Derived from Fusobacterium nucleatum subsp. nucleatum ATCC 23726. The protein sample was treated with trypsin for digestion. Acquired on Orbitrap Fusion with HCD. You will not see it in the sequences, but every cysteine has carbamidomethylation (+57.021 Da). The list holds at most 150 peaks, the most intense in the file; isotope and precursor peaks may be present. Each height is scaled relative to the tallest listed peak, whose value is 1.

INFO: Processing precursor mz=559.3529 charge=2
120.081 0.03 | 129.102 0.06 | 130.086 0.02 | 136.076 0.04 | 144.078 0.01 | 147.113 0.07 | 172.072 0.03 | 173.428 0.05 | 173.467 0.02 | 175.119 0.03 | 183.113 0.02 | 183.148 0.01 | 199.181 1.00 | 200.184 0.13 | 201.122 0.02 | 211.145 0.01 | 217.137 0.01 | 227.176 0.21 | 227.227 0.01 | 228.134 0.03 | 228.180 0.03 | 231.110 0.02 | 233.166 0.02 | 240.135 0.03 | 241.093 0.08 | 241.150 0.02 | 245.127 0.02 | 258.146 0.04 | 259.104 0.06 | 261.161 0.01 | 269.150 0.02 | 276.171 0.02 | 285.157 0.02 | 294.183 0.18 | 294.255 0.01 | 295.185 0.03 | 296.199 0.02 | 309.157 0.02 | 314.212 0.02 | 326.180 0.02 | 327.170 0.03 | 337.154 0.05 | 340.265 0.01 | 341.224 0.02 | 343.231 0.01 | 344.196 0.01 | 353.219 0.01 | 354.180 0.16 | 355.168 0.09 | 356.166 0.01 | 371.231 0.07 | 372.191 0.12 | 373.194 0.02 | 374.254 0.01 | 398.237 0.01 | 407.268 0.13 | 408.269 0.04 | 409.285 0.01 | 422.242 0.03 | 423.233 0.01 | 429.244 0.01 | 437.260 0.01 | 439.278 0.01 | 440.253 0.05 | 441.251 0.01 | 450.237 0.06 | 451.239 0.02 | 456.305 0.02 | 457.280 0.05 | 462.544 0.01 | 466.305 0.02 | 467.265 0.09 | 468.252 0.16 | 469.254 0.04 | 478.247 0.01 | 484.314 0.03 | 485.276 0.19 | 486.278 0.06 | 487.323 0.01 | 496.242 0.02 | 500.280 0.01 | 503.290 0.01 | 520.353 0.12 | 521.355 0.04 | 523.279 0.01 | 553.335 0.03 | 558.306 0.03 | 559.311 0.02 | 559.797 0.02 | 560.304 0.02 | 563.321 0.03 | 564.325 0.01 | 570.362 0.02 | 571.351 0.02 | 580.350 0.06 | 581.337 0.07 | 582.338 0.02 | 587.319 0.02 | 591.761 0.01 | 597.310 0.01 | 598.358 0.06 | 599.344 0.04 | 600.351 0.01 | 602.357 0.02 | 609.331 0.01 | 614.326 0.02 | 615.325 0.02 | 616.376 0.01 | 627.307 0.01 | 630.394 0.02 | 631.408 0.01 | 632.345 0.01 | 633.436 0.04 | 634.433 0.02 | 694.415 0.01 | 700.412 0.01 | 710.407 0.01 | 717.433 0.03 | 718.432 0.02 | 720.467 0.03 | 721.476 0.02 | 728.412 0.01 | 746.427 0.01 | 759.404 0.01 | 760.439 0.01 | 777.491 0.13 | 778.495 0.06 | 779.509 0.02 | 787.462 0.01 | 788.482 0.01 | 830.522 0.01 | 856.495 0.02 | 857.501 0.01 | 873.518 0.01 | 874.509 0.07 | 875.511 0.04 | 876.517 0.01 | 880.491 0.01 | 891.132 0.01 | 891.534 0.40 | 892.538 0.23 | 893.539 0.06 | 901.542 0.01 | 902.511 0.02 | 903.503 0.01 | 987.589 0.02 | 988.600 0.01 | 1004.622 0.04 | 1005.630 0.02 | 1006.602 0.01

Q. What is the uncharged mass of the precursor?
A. The neutral mass is 1116.691 Da, from (m/z − 1.00728) × 2.

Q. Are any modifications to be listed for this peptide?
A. No reportable modification.

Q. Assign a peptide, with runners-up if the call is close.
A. LINGSILIFK [near certain, 99%]

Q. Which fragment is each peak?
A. a2 at 199.181 | y8 at 891.534 | y8 13C at 892.538 | b2 at 227.176 | b5 at 485.276 | y2 at 294.183 | b5-NH3 at 468.252 | y3 at 407.268 | a2 13C at 200.184 | y7 at 777.491 | y4 at 520.353 | internal INGS at 372.191 | b5-H2O at 467.265 | internal NGS-H2O at 241.093 | b6-NH3 at 581.337 | y1 at 147.113 | internal GSIL at 371.231 | y8-NH3 at 874.509 | y1-H2O at 129.102 | y8 13C2 at 893.539 | y7 13C at 778.495 | internal NGS at 259.104 | b6-H2O at 580.350 | b5 13C at 486.278 | b6 at 598.358 | a5 at 457.280 | y8-NH3 13C at 875.511 | y9 at 1004.622 | internal GSI at 258.146 | y5 at 633.436 | y4 13C at 521.355 | y3 13C at 408.269 | b5-NH3 13C at 469.254 | immonium F at 120.081 | y6 at 720.467 | internal IN at 228.134 | internal GSI-H2O at 240.135 | y2 13C at 295.185 | internal NG at 172.072 | b2 13C at 228.180 | y1-NH3 at 130.086 | y9 13C at 1005.630 | internal INGS 13C at 373.194 | b6-NH3 13C at 582.338 | y6 13C at 721.476 | a6 at 570.362 | b3 at 341.224 | y2-H2O at 276.171 | internal IF-CO at 233.166 | internal SI-H2O at 183.113 | internal ING at 285.157 | y9-NH3 at 987.589 | internal SI at 201.122 | internal NG-CO at 144.078 | b7-NH3 at 694.415 | y9-NH3 13C at 988.600 | y8-H2O at 873.518 | internal IF at 261.161 | y8-NH3 13C2 at 876.517 | b4 at 398.237 | y8-H2O++ at 437.260

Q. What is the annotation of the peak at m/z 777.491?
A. The peak at m/z 777.491 belongs to y7, i.e. the last 7 residues (GSILIFK), charge 1+.

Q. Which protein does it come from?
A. N-acetylglucosamine-6-phosphate deacetylase (nagA, D5RCG4), residues 17 to 26.